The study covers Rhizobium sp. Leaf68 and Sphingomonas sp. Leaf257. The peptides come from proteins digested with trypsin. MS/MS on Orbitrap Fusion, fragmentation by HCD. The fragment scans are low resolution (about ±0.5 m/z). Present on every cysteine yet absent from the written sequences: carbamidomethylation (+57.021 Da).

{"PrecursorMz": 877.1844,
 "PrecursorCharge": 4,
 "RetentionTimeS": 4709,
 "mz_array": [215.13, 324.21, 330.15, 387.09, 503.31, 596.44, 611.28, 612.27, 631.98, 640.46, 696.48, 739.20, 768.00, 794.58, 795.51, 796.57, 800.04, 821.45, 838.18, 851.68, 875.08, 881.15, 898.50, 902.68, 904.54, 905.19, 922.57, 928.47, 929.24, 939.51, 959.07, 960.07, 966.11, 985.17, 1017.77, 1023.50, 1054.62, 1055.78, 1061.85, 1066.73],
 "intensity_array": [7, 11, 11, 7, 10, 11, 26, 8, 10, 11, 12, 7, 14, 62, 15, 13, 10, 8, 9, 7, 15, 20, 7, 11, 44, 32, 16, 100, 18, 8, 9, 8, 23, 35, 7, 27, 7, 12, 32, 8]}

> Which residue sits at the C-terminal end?
R, that is, arginine.

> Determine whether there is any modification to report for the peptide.
Yes, report cyclisation to pyroglutamate on the N-terminus.

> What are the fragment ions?
503.31 y5, 640.46 y6, 939.51 y8, 1054.62 y9, 631.98 y11^2, 696.48 y12^2, 794.58 y14^2, 959.07 y17^2, 1066.73 y19^2, 800.04 y21^3, 838.18 y22^3, 881.15 y23^3, 904.54 y24^3, 928.47 y25^3, 966.11 y26^3, 985.17 y27^3, 1061.85 y29^3, 324.21 b3, 611.28 b6, 902.68 y16^2 or b17^2, 1023.50 y28^3 or y18^2, 612.27 b6 13C

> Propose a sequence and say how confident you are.
  [Gln->pyro-Glu]-QIVDDGLAAQDQHSKLTDPVEAHDWLHGSLAR: 99%

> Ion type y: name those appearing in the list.
y5, y6, y8, y9, y11, y12, y14, y17, y19, y21, y22, y23, y24, y25, y26, y27 and y29.

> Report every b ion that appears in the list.
b3 and b6.